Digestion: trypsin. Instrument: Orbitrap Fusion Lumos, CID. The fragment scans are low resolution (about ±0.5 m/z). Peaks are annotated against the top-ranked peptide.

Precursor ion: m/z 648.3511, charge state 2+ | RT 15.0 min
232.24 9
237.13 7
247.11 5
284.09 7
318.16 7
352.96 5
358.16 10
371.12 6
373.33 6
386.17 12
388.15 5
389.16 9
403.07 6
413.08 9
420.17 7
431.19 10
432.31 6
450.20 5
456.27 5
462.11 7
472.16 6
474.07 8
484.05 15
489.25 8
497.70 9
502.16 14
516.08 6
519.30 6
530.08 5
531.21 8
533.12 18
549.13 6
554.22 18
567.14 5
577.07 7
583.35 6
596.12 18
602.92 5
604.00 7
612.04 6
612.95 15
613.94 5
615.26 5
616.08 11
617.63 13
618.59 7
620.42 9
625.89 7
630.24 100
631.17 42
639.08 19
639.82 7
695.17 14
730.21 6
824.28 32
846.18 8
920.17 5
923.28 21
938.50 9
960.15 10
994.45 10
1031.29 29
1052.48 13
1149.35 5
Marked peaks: 358.16 y3; 596.12 y5; 695.17 y6; 824.28 y7; 413.08 y7²⁺; 923.28 y8; 462.11 y8²⁺; 994.45 y9; 497.70 y9²⁺; 554.22 y10²⁺; 472.16 b5; 938.50 b9; 1052.48 b10; 1149.35 b11; 284.09 b3-H2O; 639.08 parent-H2O²⁺
Top hit: TSLAVEVTHNPK
How sure: firm
Modifications: none
Formula: C56H94N16O19
Calculated mass: 1294.6881 Da
Bonds covered: 9 of 11
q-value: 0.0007
Measured neutral mass: 1294.688 Da